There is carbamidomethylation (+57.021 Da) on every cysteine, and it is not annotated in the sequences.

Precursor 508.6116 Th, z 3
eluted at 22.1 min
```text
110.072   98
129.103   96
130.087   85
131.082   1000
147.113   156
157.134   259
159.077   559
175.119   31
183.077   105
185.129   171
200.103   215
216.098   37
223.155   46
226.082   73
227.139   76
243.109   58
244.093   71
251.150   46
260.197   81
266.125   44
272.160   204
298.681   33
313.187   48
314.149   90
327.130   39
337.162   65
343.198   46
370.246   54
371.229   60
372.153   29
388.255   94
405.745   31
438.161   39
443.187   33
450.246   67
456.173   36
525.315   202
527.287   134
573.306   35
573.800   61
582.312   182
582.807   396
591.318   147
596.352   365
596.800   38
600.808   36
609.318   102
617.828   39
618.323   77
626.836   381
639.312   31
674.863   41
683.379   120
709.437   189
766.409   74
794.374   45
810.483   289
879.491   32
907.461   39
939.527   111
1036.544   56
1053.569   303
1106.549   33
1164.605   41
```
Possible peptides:
* SALAQNETIAHQIK, very high, 99%
Chemical formula: C65H110N20O22
Precursor mass error: +1.7 ppm
Share of listed intensity explained: 88%
Bonds covered: 12 of 13
Protein: Sulfate adenylyltransferase subunit 1 (cysN, Q7N8L0)
What each peak is: 131.08 is a(2)+, 159.08 is b(2)+, 582.81 is y(10)-NH3++, 626.84 is y(11)++, 596.35 is y(5)+, 1053.57 is y(9)+, 810.48 is y(7)+, 157.13 is int AL-CO, 200.10 is int AQ, 272.16 is b(3)+, 525.32 is y(4)+, 709.44 is y(6)+, 582.31 is y(10)-H2O++, 185.13 is int AL, 147.11 is y(1)+, 591.32 is y(10)++, 527.29 is y(9)++, 683.38 is y(12)++, 939.53 is y(8)+, 110.07 is imm. H, 129.10 is y(1)-H2O+, 388.26 is y(3)+, 314.15 is int AQN, 130.09 is y(1)-NH3+, 260.20 is y(2)+, 618.32 is y(11)-NH3++, 226.08 is int NE-H2O, 244.09 is int NE, 450.25 is int IAHQ, 337.16 is int AHQ, 371.23 is y(3)-NH3+, 243.11 is int QN, 1036.54 is y(9)-NH3+, 370.25 is y(3)-H2O+, 313.19 is int LAQ, 343.20 is b(4)+, 266.13 is int HQ, 1164.61 is y(10)-NH3+, 674.86 is y(12)-NH3++, 617.83 is y(11)-H2O++, 216.10 is int NE-CO, 298.68 is y(5)++, 443.19 is int AQNE, 405.75 is y(7)++, 372.15 is int QNE

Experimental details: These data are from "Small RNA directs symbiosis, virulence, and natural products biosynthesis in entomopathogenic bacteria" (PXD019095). The specimen is from Photorhabdus laumondii. Proteolysis was carried out with trypsin. Tandem mass spectra were obtained on Q Exactive.